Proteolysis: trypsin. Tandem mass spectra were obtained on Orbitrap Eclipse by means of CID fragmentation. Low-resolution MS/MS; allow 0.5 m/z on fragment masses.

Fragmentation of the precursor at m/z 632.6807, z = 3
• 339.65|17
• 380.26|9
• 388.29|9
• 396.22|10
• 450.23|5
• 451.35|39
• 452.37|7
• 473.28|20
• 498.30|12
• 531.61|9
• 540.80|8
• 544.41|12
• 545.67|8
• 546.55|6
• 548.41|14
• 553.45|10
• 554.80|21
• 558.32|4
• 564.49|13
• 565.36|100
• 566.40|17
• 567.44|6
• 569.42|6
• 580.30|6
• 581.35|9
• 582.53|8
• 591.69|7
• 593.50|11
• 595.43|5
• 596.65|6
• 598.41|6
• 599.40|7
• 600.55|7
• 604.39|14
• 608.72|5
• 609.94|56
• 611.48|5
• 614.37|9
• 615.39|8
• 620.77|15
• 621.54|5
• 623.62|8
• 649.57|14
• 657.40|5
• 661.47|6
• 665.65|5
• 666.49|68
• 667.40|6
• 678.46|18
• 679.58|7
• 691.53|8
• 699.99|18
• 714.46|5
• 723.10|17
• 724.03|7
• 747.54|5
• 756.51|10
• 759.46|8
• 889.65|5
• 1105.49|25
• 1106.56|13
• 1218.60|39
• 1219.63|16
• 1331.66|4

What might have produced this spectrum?
* VDGLLTC[+57.0215]C[+57.0215]SVLINK[+304.2071], 0.99

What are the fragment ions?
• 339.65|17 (y3++)
• 380.26|9 (b7++)
• 388.29|9 (n/a)
• 396.22|10 (y4++)
• 450.23|5 (n/a)
• 451.35|39 (y1+)
• 452.37|7 (y1+ iso1)
• 473.28|20 (n/a)
• 498.30|12 (b5+)
• 531.61|9 (n/a)
• 540.80|8 (n/a)
• 544.41|12 (b10-H2O++)
• 545.67|8 (n/a)
• 546.55|6 (n/a)
• 548.41|14 (y2-NH3+)
• 553.45|10 (b10++)
• 554.80|21 (n/a)
• 558.32|4 (n/a)
• 564.49|13 (n/a)
• 565.36|100 (y2+)
• 566.40|17 (y2+ iso1)
• 567.44|6 (n/a)
• 569.42|6 (y7++)
• 580.30|6 (n/a)
• 581.35|9 (b6-H2O+)
• 582.53|8 (n/a)
• 591.69|7 (n/a)
• 593.50|11 (n/a)
• 595.43|5 (n/a)
• 596.65|6 (n/a)
• 598.41|6 (n/a)
• 599.40|7 (b6+)
• 600.55|7 (n/a)
• 604.39|14 (n/a)
• 608.72|5 (n/a)
• 609.94|56 (b11++)
• 611.48|5 (n/a)
• 614.37|9 (n/a)
• 615.39|8 (n/a)
• 620.77|15 (n/a)
• 621.54|5 (n/a)
• 623.62|8 (n/a)
• 649.57|14 (y8++)
• 657.40|5 (b12-H2O++)
• 661.47|6 (y3-NH3+)
• 665.65|5 (n/a)
• 666.49|68 (b12++)
• 667.40|6 (n/a)
• 678.46|18 (y3+)
• 679.58|7 (y3+ iso1)
• 691.53|8 (n/a)
• 699.99|18 (y9++)
• 714.46|5 (b13-H2O++)
• 723.10|17 (n/a)
• 724.03|7 (n/a)
• 747.54|5 (y10-H2O++)
• 756.51|10 (y10++)
• 759.46|8 (b7+)
• 889.65|5 (n/a)
• 1105.49|25 (b10+)
• 1106.56|13 (b10+ iso1)
• 1218.60|39 (b11+)
• 1219.63|16 (b11+ iso1)
• 1331.66|4 (b12+)

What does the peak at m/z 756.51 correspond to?
m/z 756.51 corresponds to y10++, i.e. the last 10 residues (LTCCSVLINK), charge 2+.

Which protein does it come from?
N(G),N(G)-dimethylarginine dimethylaminohydrolase 1 (DDAH1, O94760), residues 268 to 281.

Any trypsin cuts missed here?
None.